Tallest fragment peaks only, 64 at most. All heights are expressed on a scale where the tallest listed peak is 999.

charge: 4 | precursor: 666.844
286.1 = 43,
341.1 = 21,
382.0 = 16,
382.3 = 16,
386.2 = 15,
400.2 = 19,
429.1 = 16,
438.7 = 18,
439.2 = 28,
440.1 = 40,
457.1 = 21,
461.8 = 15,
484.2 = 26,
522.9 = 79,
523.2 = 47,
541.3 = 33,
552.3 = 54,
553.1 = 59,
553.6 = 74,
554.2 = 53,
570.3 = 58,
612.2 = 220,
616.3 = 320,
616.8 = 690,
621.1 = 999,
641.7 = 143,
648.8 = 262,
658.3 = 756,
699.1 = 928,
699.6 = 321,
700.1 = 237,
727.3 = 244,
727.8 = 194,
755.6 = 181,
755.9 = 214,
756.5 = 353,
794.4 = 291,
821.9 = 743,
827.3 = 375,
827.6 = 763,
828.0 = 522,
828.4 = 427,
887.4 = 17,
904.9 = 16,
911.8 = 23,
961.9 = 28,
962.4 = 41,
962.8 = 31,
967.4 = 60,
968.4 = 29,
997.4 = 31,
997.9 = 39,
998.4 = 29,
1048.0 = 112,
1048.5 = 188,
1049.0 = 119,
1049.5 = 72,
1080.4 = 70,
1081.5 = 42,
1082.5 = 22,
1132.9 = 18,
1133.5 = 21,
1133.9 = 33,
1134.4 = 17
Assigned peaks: 727.3 y12^2; 961.9 y16^2; 997.4 y17^2 +A; 1048.5 y18^2 +T; 699.1 y18^3; 755.9 y20^3 +GI; 827.6 y22^3 +TN; 286.1 b3 +ALT; 457.1 b5 +NG; 570.3 b6 +I; 440.1 b5-NH3; 552.3 b6-H2O; 967.4 b10-H2O; 641.7 b13^2 or y16^3
Leading candidate: ALTNGITADQIIAYLETHAHPQMR
Confidence: confident
PTMs: none; Explained intensity: 26%; Backbone bonds with an ion: 8 of 23; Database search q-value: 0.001; Protein match: General transcription and DNA repair factor IIH subunit TFB2 (TFB2, Q02939); Taxon: Saccharomyces cerevisiae; Measured neutral mass: 2663.347 Da; Residues whose order the peaks leave open: A1-L2, D9-I12, A13-R24

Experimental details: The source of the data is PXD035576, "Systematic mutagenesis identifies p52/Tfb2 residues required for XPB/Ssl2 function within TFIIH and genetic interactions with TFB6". The origin of the sample is Saccharomyces cerevisiae. Sample conditions: material: Rad3-protein A immunoprecipitate (TFIIH) from whole-cell extract; medium: CSM minus leucine; extract: IgG pull-down, TEV elution, trypsin digest. Proteolysis: trypsin. Data were collected on Orbitrap Eclipse. Expect fragment mass errors of up to 0.5 m/z.